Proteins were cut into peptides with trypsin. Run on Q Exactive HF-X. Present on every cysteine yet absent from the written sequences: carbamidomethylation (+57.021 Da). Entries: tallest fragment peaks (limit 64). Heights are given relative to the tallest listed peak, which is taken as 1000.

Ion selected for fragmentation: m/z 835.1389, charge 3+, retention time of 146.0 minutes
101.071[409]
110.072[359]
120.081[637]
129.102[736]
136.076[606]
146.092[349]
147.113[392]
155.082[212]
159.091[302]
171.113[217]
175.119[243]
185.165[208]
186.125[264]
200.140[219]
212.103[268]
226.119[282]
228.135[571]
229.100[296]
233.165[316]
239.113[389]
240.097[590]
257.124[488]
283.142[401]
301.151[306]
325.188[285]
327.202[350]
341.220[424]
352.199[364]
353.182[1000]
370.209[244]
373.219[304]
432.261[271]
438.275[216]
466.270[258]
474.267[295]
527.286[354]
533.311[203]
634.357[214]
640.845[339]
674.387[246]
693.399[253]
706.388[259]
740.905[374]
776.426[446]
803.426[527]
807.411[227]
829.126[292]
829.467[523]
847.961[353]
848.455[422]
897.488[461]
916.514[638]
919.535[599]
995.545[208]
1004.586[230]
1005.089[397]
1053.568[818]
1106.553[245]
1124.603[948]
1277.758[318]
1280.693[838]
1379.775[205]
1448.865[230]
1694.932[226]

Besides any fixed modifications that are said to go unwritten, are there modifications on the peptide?
No reportable modification.

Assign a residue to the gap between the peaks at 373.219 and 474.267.
A gap of 101.048 fits threonine (T), residue mass 101.048.

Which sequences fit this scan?
1. QQLINLVVDTVGVAHLETVTPTR	fairly confident

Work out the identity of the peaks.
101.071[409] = a1
110.072[359] = immonium H
120.081[637] = ?
129.102[736] = ?
136.076[606] = ?
146.092[349] = ?
147.113[392] = ?
155.082[212] = ?
159.091[302] = ?
171.113[217] = int VA
175.119[243] = y1
185.165[208] = ?
186.125[264] = ?
200.140[219] = int IN-CO
212.103[268] = ?
226.119[282] = ?
228.135[571] = int IN
229.100[296] = ?
233.165[316] = ?
239.113[389] = b2-H2O
240.097[590] = b2-NH3
257.124[488] = b2
283.142[401] = ?
301.151[306] = ?
325.188[285] = ?
327.202[350] = int NLV
341.220[424] = int LIN
352.199[364] = b3-H2O
353.182[1000] = b3-NH3
370.209[244] = b3
373.219[304] = y3
432.261[271] = ?
438.275[216] = ?
466.270[258] = b4-NH3
474.267[295] = y4
527.286[354] = y9²⁺
533.311[203] = ?
634.357[214] = ?
640.845[339] = y12²⁺
674.387[246] = y6
693.399[253] = b6-NH3
706.388[259] = ?
740.905[374] = y14²⁺
776.426[446] = ?
803.426[527] = y7
807.411[227] = ?
829.126[292] = precursor-H2O³⁺
829.467[523] = precursor-NH3³⁺
847.961[353] = y16²⁺
848.455[422] = y16²⁺ iso1
897.488[461] = y17²⁺
916.514[638] = y8
919.535[599] = ?
995.545[208] = ?
1004.586[230] = ?
1005.089[397] = ?
1053.568[818] = y9
1106.553[245] = ?
1124.603[948] = y10
1277.758[318] = ?
1280.693[838] = y12
1379.775[205] = b13
1448.865[230] = ?
1694.932[226] = y16

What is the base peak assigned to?
What appears at m/z 353.182 is b3-NH3, namely the first 3 residues (QQL), charge 1+ after loss of ammonia.

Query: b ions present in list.
b2, b3 and b13.

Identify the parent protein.
NR LBD domain-containing protein (DPMN_090860, A0A9D4KZE0, Dreissena polymorpha), residues 236 to 258.

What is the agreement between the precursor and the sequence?
Expected m/z 835.1341; deviation +5.7 ppm.